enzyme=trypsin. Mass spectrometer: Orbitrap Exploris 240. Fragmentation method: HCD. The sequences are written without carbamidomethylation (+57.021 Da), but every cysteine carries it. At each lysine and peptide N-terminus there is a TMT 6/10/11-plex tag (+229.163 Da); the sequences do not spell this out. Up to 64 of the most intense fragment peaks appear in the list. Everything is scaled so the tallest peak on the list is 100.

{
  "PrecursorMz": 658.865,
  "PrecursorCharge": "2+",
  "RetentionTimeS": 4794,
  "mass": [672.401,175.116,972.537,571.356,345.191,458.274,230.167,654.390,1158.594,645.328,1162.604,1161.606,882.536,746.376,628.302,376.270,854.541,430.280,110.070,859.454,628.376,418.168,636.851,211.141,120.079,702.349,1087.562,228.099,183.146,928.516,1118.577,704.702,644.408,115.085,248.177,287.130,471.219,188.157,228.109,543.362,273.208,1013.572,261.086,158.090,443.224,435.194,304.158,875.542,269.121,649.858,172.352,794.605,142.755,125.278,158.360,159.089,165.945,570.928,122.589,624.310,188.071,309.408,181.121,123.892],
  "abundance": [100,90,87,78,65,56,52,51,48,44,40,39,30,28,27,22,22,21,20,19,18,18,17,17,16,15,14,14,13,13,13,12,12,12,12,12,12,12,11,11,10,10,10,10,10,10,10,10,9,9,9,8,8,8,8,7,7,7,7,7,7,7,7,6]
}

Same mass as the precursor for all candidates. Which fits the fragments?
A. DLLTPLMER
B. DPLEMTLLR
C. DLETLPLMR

Final answer: A, DLLTPLMER. Matching b and y ions: 13 for A, 3 for B and 5 for C.

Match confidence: firm, 99%
Ions assigned:
y1 175.116
y2 304.158
y3 435.194
y5 645.328
y6 746.376
y7 859.454
y8 972.537
b1 345.191
b2 458.274
b3 571.356
b4 672.401
b6 882.536
b7 1013.572
y1-NH3 158.090
y2-NH3 287.130
y3-NH3 418.168
y5-NH3 628.302
b4-H2O 654.390
a2 430.280
a3 543.362
a4 644.408
a6 854.541
parent-H2O²⁺ 649.858
internal PL-CO 183.146
internal PL 211.141
internal ME 261.086
internal TPLM 443.224
internal PLME 471.219
cleaved tag 230.167